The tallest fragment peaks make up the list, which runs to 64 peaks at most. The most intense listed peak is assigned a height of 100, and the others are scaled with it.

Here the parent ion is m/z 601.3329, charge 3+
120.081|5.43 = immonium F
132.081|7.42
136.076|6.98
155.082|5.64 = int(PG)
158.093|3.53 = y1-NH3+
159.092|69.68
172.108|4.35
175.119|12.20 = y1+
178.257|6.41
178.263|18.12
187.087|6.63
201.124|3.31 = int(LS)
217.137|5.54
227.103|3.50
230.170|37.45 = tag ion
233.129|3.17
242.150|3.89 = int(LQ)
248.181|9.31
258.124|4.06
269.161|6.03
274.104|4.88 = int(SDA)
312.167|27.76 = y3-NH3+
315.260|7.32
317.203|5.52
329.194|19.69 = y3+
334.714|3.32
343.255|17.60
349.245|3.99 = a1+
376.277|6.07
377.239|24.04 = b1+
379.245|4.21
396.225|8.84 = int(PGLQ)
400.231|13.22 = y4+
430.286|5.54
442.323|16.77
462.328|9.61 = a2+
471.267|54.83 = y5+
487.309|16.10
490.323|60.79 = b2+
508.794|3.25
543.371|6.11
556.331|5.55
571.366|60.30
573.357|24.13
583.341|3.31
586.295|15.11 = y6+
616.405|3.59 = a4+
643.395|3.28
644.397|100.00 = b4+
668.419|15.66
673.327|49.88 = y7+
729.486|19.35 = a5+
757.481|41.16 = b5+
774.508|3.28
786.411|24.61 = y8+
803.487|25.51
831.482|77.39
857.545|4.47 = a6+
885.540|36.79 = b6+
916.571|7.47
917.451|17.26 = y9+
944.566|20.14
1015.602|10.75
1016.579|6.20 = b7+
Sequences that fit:
* (+229.16)-FIPGLQMLSDAAPGR	99%
Chemical formula: C78[13C]4H133N20[15N]O22S
Calculated mass: 1800.9759 Da
Intensity explained: 55%
Backbone bonds with an ion: 12 of 14
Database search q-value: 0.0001
Precursor neutral mass: 1800.977 Da

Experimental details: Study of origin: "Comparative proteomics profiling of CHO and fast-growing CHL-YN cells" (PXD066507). The specimen is from Cricetulus griseus. Conditions of this sample: tmt channels: CHO-K1-IgG cells, CHL-YN-IgG cells, lung tissue (triplicates); fraction: 24. The proteins were cleaved with trypsin. Fragmentation by HCD; spectra measured on Orbitrap Fusion Lumos.